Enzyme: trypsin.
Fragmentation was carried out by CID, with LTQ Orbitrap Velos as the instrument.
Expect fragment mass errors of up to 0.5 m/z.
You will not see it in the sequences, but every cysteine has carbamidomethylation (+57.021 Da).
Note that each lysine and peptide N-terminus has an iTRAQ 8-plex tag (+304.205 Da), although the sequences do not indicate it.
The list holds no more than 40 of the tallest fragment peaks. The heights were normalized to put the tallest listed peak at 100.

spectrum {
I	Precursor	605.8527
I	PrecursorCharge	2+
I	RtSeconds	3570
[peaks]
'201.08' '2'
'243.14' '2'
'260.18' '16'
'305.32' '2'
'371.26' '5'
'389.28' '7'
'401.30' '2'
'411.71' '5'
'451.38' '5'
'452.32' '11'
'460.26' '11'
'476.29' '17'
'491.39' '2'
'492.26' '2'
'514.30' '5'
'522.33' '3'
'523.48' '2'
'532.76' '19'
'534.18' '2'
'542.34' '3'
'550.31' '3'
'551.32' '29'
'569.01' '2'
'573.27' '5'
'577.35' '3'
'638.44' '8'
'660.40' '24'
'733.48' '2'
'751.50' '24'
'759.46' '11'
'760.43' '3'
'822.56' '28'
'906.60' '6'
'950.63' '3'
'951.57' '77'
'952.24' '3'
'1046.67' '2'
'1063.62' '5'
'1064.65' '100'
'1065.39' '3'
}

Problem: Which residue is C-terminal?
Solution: Glutamine, written Q.

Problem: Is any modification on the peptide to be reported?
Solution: Negative.

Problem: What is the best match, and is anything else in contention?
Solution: FVSLAELQ (99%)

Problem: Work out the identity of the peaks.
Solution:
y2-17 243.14
y2 260.18
y3-18 371.26
y3 389.28
b1 452.32
y4 460.26
b2 551.32
y5 573.27
b3 638.44
y6 660.40
b4-18 733.48
b4 751.50
y7 759.46
y7 13C 760.43
b5 822.56
b6 951.57
b7-18 1046.67
b7 1064.65

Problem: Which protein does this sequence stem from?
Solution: Epoxide hydrolase 1 (Ephx1, P07687, Rattus norvegicus), residues 448 to 455.

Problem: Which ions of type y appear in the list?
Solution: y2, y3, y4, y5, y6 and y7.

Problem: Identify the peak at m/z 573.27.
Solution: That's y5 at m/z 573.27, in other words the last 5 residues (LAELQ), charge 1+.